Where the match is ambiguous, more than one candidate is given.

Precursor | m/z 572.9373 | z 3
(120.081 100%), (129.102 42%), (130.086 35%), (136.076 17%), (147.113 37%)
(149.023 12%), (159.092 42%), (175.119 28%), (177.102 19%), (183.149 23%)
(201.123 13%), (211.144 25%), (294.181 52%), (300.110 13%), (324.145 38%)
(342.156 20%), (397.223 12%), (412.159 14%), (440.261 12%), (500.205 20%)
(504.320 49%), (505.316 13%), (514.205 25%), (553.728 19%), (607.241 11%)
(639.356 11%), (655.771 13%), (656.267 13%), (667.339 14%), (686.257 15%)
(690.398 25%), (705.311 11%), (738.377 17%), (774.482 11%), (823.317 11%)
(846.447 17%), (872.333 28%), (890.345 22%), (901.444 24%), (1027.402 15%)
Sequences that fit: {"GFHC[Propionamide]ESSAHWPIFK": "70%", "other": "30%"}
Matched peaks: imm. F = 120.081, y1-H2O = 129.102, y1-NH3 = 130.086, y1 = 147.113, imm. W = 159.092, a2 = 177.102, internal-PI-CO = 183.149, internal-PI = 211.144, y2 = 294.181, b3-H2O = 324.145, b3 = 342.156, internal-WPI = 397.223, y4 = 504.320, b9^2 = 514.205, b10^2 = 607.241, b11^2 = 655.771, b11^2 iso1 = 656.267, y5 = 690.398, b8-H2O = 872.333, b8 = 890.345, b9 = 1027.402

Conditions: Sample: Homo sapiens. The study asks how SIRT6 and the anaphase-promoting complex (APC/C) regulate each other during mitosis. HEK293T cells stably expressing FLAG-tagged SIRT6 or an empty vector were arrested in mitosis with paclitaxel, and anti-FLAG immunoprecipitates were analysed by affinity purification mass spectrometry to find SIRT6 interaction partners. Sample conditions: strain: HEK293T; material: cells; treatment: paclitaxel (mitotic arrest); time: mitosis; medium: DMEM with 10% fetal bovine serum; extract: anti-FLAG immunoprecipitation, in-gel digest. Proteins were proteolysed with trypsin. Fragmentation: HCD; instrument: Q Exactive HF.